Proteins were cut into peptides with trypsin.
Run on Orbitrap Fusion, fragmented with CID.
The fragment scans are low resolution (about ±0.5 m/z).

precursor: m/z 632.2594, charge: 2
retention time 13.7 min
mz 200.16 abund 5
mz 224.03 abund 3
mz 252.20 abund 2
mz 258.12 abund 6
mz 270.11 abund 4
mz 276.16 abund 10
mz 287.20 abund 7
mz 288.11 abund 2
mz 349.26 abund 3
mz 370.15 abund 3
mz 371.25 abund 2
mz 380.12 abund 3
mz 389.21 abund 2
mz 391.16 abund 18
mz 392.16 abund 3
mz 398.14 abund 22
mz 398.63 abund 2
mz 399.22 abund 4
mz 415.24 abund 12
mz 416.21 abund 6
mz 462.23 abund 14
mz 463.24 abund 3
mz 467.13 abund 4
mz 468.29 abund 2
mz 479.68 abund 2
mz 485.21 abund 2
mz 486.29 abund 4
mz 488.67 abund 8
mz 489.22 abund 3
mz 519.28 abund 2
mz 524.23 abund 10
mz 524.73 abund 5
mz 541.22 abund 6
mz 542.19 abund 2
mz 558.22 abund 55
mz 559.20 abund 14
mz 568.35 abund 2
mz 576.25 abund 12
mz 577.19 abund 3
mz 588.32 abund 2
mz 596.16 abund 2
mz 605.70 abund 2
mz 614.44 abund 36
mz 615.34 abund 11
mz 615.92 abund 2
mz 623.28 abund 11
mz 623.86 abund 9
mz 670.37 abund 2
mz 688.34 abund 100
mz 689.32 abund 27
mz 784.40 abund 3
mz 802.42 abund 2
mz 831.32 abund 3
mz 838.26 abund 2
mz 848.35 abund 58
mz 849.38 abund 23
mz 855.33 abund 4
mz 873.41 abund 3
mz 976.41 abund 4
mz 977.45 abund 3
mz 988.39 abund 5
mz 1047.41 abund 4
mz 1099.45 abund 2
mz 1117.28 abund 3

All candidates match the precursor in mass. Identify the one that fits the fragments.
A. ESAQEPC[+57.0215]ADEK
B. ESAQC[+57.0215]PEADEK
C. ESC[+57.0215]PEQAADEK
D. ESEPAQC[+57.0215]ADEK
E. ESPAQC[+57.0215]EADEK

B.

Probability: 0.99
Peak annotations:
- y_2-H2O, 258.12
- b_3-H2O, 270.11
- y_2, 276.16
- y_3, 391.16
- y_3 13C, 392.16
- b_4-H2O, 398.14
- y_4, 462.23
- y_4 13C, 463.24
- y_8(2+), 488.67
- y_9(2+), 524.23
- b_5-H2O, 558.22
- b_5, 576.25
- b_5 13C, 577.19
- precursor-H2O(2+), 623.28
- y_6-H2O, 670.37
- y_6, 688.34
- y_6 13C, 689.32
- b_7-H2O, 784.40
- b_7, 802.42
- y_7-NH3, 831.32
- y_7, 848.35
- y_7 13C, 849.38
- b_8-H2O, 855.33
- b_8, 873.41
- y_8, 976.41
- y_8 13C, 977.45
- b_9, 988.39
- y_9, 1047.41
- b_10-H2O, 1099.45